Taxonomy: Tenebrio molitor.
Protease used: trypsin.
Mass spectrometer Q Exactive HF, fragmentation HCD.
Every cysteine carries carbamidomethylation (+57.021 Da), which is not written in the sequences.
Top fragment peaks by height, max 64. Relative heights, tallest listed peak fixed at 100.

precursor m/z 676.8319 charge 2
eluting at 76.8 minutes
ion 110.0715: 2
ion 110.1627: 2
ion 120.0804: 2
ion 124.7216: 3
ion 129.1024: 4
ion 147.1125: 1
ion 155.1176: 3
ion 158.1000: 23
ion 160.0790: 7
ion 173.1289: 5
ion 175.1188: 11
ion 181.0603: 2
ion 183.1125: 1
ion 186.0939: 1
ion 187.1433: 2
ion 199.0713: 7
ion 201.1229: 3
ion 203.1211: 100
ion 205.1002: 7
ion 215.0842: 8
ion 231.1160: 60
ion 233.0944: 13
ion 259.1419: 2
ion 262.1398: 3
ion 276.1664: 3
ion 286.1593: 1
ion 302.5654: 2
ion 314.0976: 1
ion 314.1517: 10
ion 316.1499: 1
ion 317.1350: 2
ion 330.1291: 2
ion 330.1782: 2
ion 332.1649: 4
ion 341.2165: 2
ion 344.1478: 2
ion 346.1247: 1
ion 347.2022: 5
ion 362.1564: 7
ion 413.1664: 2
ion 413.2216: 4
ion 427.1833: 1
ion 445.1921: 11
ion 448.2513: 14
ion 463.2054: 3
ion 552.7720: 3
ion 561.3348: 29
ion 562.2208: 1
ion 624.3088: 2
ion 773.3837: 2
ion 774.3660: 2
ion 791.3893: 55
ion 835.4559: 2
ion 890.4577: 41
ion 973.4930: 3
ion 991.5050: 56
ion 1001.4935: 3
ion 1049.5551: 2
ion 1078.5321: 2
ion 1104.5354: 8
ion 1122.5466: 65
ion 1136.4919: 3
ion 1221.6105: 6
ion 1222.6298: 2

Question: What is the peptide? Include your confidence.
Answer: MVMTVDDITATR
Estimated confidence: confident
Close rivals: none close

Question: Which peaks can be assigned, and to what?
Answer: [(175.1188, "y1"), (276.1664, "y2"), (347.2022, "y3"), (448.2513, "y4"), (561.3348, "y5"), (791.3893, "y7"), (890.4577, "y8"), (991.5050, "y9"), (1122.5466, "y10"), (1221.6105, "y11"), (231.1160, "b2"), (362.1564, "b3"), (463.2054, "b4"), (259.1419, "y2-NH3"), (330.1782, "y3-NH3"), (773.3837, "y7-H2O"), (774.3660, "y7-NH3"), (973.4930, "y9-H2O"), (1104.5354, "y10-H2O"), (552.7720, "y10-H2O++"), (344.1478, "b3-H2O"), (445.1921, "b4-H2O"), (203.1211, "a2"), (173.1289, "int(TV-CO)"), (183.1125, "int(TV-H2O)"), (201.1229, "int(TV)"), (205.1002, "int(MT-CO)"), (215.0842, "int(MT-H2O)"), (233.0944, "int(MT)"), (314.1517, "int(VMT-H2O)"), (316.1499, "int(TVD)"), (330.1291, "int(VDD)"), (332.1649, "int(VMT)")]